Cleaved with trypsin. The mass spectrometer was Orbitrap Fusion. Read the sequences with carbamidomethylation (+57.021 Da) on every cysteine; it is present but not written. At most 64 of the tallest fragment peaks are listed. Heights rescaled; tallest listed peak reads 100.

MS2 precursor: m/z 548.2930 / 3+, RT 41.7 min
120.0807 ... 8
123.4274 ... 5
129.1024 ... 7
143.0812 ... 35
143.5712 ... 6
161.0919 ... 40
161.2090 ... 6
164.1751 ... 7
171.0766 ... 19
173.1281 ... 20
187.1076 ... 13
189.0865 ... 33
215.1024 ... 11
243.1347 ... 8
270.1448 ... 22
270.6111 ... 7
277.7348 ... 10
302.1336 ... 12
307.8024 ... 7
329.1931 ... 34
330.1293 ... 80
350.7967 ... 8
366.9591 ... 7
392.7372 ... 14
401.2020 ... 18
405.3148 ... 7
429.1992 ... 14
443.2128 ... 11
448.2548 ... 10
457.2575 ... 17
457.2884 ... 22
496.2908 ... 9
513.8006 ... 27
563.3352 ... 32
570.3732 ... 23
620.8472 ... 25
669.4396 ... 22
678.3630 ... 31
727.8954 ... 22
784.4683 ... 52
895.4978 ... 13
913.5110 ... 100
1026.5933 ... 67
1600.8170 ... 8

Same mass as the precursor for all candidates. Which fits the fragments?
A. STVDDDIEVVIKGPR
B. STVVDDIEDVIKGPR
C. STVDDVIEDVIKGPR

Result: C, STVDDVIEDVIKGPR.

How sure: near certain, 99%
Peaks accounted for:
a2 161.0919
b2-18 171.0766
int. VD-28 187.1076
b2 189.0865
int. VD 215.1024
int. IE 243.1347
b3-18 270.1448
y3 329.1931
int. VDD 330.1293
y7(2+) 392.7372
int. VDDV 429.1992
int. DDVI 443.2128
y8-18(2+) 448.2548
y8(2+) 457.2575
y4 457.2884
y9(2+) 513.8006
y10(2+) 563.3352
y5 570.3732
y11(2+) 620.8472
y6 669.4396
y12(2+) 678.3630
y13(2+) 727.8954
y7 784.4683
y8-18 895.4978
y8 913.5110
y9 1026.5933